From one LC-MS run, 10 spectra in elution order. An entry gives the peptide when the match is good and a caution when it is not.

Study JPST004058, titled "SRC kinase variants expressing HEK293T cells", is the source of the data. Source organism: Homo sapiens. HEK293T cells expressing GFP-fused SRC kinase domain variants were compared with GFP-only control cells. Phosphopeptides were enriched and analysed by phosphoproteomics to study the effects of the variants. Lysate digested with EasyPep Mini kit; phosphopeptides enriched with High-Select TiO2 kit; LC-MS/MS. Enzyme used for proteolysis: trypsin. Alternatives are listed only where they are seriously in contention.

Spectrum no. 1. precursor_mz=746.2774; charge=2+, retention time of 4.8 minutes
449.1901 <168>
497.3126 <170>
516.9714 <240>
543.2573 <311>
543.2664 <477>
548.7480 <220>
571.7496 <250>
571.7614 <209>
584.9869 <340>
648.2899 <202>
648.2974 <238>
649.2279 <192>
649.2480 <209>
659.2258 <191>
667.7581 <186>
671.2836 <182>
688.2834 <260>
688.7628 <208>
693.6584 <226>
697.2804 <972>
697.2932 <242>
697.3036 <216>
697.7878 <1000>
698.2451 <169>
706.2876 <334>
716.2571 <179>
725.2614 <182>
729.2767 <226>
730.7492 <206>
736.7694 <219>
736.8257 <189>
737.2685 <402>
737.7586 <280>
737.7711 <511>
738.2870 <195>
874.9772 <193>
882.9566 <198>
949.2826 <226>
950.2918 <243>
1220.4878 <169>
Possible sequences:
#1 RDRDGY(ph)SY(ph)GSR | 40%
#2 RDRDGY(ph)SYGS(ph)R | 15%
#3 RDRDGYSY(ph)GS(ph)R | 10%
#4 RDRDGYS(ph)Y(ph)GSR | 10%
The site of the modification is ambiguous.
Measured neutral mass: 1490.540 Da
Interpreted peaks, assuming the first: 543.2664 is b4 | 649.2279 is y5 | 659.2258 is b10^2 | 697.2804 is p-H3PO4^2 | 697.7878 is p-H3PO4^2+i | 737.2685 is p-H2O^2 | 737.7586 is p-NH3^2 | 737.7711 is p-H2O^2+i | 949.2826 is y7 | 950.2918 is y7+i

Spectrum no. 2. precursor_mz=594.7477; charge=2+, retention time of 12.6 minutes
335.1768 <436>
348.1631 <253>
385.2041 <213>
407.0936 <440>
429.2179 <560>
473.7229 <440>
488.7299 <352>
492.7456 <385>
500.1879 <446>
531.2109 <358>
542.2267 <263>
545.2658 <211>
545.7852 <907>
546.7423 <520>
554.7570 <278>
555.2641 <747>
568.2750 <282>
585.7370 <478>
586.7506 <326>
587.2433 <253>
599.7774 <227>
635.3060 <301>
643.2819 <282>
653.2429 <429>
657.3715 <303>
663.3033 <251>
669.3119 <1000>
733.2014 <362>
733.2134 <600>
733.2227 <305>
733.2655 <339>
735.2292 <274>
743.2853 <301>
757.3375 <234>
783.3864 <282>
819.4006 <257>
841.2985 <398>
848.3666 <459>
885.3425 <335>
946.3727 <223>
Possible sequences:
#1 YY(ph)INHNER | 50%
#2 Y(ph)YINHNER | 45%
The site of the modification is ambiguous.
Measured neutral mass: 1187.481 Da
Interpreted peaks, assuming the first: 407.0936 is b2 | 555.2641 is y4 | 585.7370 is p-H2O^2 | 669.3119 is y5 | 885.3425 is b6

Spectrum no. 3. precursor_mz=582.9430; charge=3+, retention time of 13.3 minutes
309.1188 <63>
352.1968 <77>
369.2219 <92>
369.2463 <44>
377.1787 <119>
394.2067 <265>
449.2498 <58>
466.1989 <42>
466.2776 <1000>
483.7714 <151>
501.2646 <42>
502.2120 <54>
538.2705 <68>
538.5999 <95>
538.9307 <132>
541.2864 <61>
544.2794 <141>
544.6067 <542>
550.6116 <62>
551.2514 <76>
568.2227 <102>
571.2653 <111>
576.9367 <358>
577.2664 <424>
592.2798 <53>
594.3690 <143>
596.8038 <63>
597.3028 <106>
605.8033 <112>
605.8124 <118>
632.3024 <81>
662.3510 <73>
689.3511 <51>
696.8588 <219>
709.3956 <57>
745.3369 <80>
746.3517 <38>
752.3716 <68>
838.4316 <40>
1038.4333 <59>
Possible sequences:
#1 QQS(ph)IEDKEDKPPPR | 99%
Explained intensity: 60%
Bond coverage: 9 of 13
Measured neutral mass: 1745.807 Da
Stretches of unproven order: Q1-S3, P12-R14
Interpreted peaks: 352.1968 is y3-NH3 | 369.2219 is y3 | 449.2498 is y4-NH3 | 466.2776 is y4 | 483.7714 is y8^2 | 501.2646 is int KEDK | 502.2120 is int EDKE | 541.2864 is y9^2 | 568.2227 is b9-H2O^2 | 576.9367 is p-H2O^3 | 577.2664 is p-NH3^3 | 592.2798 is b10-H3PO4^2 | 594.3690 is y5 | 596.8038 is y10-H2O^2 | 597.3028 is y10-NH3^2 | 605.8033 is y10^2 | 662.3510 is y11^2 | 696.8588 is y12-H3PO4^2 | 709.3956 is y6 | 838.4316 is y7 | 1038.4333 is b8

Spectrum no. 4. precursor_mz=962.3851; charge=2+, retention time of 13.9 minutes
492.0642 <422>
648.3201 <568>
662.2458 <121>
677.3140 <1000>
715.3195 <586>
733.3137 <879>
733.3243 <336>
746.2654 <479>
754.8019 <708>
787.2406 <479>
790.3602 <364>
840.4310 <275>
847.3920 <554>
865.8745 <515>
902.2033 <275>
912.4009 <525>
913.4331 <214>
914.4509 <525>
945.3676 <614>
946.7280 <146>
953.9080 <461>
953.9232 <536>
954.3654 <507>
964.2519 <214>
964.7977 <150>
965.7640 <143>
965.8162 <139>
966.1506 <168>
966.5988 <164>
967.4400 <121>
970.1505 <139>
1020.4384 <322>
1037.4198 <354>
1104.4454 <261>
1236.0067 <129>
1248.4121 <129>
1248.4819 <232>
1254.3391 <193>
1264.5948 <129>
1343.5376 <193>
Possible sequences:
#1 (pyro)-QHGEQLGGGGSGGGGY(ph)NNSK | 50%
#2 (pyro)-QHGEQLGGGGSGGGGYNNS(ph)K | 5%
The site of the modification is ambiguous.
Measured neutral mass: 1922.756 Da
Interpreted peaks, assuming the first: 715.3195 is b7-H2O | 733.3243 is b7 | 790.3602 is b8 | 1248.4819 is y14 | 1343.5376 is y15-H2O

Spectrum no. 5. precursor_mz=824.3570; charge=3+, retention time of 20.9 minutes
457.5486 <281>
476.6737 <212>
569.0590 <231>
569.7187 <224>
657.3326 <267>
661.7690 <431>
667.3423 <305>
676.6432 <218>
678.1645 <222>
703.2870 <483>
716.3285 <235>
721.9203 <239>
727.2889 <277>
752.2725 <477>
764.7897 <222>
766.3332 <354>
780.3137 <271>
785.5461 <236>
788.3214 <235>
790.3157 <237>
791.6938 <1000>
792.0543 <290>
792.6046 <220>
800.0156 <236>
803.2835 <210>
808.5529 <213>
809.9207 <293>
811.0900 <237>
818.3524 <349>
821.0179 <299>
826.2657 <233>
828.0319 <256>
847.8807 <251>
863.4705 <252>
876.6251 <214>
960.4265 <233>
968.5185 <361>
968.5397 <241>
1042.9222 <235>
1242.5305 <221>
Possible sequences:
#1 SS(ph)PVNNHHSPGQT(ph)PTLGQPEAR | 25%
#2 SSPVNNHHS(ph)PGQT(ph)PTLGQPEAR | 20%
#3 S(ph)SPVNNHHSPGQT(ph)PTLGQPEAR | 10%
The site of the modification is ambiguous.
Measured neutral mass: 2470.049 Da
Interpreted peaks, assuming the first: 657.3326 is y6 | 661.7690 is b12^2 | 667.3423 is y13-H3PO4^2 | 703.2870 is b13-H3PO4^2 | 752.2725 is b13^2 | 791.6938 is p-H3PO4^3 | 818.3524 is p-H2O^3 | 968.5185 is y9

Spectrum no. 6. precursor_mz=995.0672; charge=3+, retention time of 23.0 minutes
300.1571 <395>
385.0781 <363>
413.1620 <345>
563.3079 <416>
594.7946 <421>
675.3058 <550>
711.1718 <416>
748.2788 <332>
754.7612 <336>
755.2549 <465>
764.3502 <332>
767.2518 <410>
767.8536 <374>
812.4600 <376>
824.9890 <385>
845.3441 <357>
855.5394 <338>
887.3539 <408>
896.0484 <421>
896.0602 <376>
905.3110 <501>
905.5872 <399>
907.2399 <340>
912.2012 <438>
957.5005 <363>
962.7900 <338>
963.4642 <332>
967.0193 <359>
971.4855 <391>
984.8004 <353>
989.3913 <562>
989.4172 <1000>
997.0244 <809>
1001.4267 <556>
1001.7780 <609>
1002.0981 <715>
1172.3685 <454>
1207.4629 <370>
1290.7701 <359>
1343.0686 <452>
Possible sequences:
#1 YC(cam)TETSGVHGDSPY(ph)GSGTMDTHSLESK | 45%
Measured neutral mass: 2982.180 Da
Interpreted peaks: 563.3079 is y5 | 675.3058 is y13^2 | 845.3441 is y15^2 | 989.3913 is p-NH3^3 | 1207.4629 is b11

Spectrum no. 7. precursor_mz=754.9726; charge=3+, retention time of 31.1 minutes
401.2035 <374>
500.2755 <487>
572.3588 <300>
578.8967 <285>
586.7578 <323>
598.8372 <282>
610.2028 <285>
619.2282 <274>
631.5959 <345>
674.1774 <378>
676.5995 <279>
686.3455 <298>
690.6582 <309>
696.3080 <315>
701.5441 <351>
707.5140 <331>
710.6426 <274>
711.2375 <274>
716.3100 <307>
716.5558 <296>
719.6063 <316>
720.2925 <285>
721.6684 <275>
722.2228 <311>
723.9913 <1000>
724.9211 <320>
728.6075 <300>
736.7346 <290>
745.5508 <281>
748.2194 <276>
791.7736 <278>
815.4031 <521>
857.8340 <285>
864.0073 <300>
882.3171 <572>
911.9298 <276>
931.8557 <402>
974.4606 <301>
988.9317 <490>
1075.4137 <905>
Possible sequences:
#1 LSEAVWQPEEHY(ph)SSS(ph)PEK | 30%
#2 LSEAVWQPEEHYS(ph)SS(ph)PEK | 10%
#3 LSEAVWQPEEHYSS(ph)S(ph)PEK | 5%
#4 LSEAVWQPEEHY(ph)SS(ph)SPEK | 5%
The site of the modification is ambiguous.
Measured neutral mass: 2261.896 Da
Interpreted peaks, assuming the first: 401.2035 is b4 | 500.2755 is b5 | 610.2028 is y5-NH3 | 686.3455 is b6 | 882.3171 is y13^2 | 931.8557 is y14^2 | 1075.4137 is y17^2

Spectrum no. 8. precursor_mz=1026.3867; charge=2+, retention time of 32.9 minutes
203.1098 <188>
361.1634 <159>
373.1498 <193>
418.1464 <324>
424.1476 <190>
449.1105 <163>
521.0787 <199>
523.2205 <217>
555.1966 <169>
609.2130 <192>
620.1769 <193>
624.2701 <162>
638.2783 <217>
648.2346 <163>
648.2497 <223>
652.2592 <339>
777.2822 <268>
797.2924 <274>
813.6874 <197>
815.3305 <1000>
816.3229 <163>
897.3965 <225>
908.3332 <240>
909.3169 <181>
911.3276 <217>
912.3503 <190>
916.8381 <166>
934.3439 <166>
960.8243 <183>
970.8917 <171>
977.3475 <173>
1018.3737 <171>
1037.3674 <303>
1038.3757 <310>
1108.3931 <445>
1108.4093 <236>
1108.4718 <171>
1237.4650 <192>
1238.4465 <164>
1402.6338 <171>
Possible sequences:
#1 VMEYEYEAEMEETY(ph)R | 99%
Explained intensity: 43%
Bond coverage: 10 of 14
Measured neutral mass: 2050.759 Da
Stretches of unproven order: V1-M2, E3-Y4, E12-T13, Y14-R15
Interpreted peaks: 418.1464 is y2 | 523.2205 is b4 | 624.2701 is a5 | 648.2346 is y4 | 652.2592 is b5 | 777.2822 is y5 | 815.3305 is b6 | 908.3332 is y6 | 911.3276 is y13^2 | 1037.3674 is y7 | 1038.3757 is y7+i | 1108.4093 is y8 | 1237.4650 is y9

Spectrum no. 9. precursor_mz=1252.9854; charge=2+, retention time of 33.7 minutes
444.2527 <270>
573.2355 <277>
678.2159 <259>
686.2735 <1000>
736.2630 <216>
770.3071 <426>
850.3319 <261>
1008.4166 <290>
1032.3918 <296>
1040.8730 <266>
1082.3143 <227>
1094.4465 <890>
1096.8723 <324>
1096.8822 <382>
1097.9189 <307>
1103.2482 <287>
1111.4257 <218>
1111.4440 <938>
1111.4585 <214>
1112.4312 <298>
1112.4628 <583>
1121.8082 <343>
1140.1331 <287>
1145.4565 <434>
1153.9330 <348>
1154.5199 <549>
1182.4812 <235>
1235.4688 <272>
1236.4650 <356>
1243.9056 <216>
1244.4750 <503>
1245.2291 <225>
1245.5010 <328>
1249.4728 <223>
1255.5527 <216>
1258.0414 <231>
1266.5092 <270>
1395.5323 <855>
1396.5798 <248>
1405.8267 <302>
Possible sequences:
#1 TVIEY(ph)YSASNGEPDEDAYDMR | 35%
#2 TVIEYYSAS(ph)NGEPDEDAYDMR | 10%
#3 TVIEYYS(ph)ASNGEPDEDAYDMR | 5%
The site of the modification is ambiguous.
Measured neutral mass: 2503.956 Da
Interpreted peaks, assuming the first: 686.2735 is b5 | 770.3071 is y6 | 1094.4465 is b9 | 1111.4440 is y9 | 1244.4750 is p-NH3^2

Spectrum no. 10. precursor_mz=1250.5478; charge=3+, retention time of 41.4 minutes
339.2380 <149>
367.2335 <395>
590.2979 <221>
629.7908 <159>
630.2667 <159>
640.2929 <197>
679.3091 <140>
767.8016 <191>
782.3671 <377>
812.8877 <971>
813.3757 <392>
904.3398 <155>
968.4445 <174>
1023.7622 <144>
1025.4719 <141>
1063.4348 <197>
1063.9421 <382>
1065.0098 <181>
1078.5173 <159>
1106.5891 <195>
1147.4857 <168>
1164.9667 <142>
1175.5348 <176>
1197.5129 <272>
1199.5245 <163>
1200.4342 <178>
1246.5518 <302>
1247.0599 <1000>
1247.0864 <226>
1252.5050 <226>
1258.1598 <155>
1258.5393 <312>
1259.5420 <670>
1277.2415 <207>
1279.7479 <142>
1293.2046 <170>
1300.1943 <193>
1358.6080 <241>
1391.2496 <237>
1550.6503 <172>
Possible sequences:
#1 QEQAPVEDAGPTGANEDDSDVPAVVPLSEY(ph)DAVER | 45%
#2 QEQAPVEDAGPTGANEDDSDVPAVVPLS(ph)EYDAVER | 10%
The site of the modification is ambiguous.
Measured neutral mass: 3748.622 Da
Interpreted peaks, assuming the first: 367.2335 is int VPAV | 679.3091 is y11^2 | 782.3671 is b7 | 812.8877 is y14^2 | 968.4445 is b9 | 1025.4719 is b10 | 1258.5393 is y10